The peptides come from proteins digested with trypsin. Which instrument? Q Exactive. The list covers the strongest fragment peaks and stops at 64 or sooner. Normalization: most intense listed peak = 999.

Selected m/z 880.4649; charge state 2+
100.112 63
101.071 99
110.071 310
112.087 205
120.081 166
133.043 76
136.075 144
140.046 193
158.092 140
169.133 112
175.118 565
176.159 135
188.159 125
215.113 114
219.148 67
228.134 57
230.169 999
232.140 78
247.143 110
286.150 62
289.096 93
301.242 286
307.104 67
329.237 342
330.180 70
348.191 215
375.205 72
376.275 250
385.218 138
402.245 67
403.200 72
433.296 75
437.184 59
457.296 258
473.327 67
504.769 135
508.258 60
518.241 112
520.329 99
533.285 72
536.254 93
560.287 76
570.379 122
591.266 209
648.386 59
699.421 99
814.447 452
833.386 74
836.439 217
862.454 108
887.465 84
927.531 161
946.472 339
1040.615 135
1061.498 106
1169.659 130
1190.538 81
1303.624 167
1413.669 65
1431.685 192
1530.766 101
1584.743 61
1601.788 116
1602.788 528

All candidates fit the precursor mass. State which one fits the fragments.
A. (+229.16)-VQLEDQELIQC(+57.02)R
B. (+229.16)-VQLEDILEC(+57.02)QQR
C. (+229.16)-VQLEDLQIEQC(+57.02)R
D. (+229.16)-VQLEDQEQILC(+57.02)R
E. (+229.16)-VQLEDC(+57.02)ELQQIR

B, sequence (+229.16)-VQLEDILEC(+57.02)QQR. b and y ions with a match: 11 for A, 16 for B, 13 for C, 11 for D and 11 for E.

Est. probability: 99%
Fragment annotation: 101.071 immonium Q, 112.087 immonium R-17, 133.043 immonium C(cam), 158.092 y1-17, 175.118 y1, 230.169 cleaved tag, 286.150 y2-17, 301.242 a1, 329.237 b1, 457.296 b2, 570.379 b3, 591.266 y4, 699.421 b4, 814.447 b5, 833.386 y6, 927.531 b6, 946.472 y7, 1040.615 b7, 1061.498 y8, 1169.659 b8, 1190.538 y9, 1303.624 y10, 1413.669 y11-18, 1431.685 y11